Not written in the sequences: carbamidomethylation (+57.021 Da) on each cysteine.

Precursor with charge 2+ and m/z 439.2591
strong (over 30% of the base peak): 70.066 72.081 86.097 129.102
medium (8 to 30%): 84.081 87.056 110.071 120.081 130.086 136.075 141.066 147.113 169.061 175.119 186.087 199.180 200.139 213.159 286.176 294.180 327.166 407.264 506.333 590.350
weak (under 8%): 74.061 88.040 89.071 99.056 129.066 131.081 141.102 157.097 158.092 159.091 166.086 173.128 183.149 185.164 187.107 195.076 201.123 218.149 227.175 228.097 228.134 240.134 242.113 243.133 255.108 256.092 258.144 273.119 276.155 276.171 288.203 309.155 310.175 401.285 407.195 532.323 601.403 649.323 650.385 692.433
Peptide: ANSVVLFK
P(correct): 99%
Formula: C41H68N10O11; Monoisotopic mass: 876.5069 Da; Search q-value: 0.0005; Neutral mass: 876.504 Da; Order taken from the database: A1-N2
Identified fragments: imm V = 72.081 | imm K-NH3 = 84.081 | imm L/I = 86.097 | imm N = 87.056 | imm F = 120.081 | y1-H2O = 129.102 | y1-NH3 = 130.086 | y1 = 147.113 | a2 = 158.092 | b2-NH3 = 169.061 | internal VL-CO = 185.164 | b2 = 186.087 | internal SV = 187.107 | internal VL = 213.159 | b3-H2O = 255.108 | b3-NH3 = 256.092 | b3 = 273.119 | y2-H2O = 276.171 | internal SVV = 286.176 | y2 = 294.180 | y3 = 407.264 | y4 = 506.333 | y6 = 692.433

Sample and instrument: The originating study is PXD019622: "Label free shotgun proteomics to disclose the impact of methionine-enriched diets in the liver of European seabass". Species sampled: Dicentrarchus labrax. Sample details: material: liver; time: 85 days of feeding. The proteins had been digested by trypsin. Instrument: Q Exactive.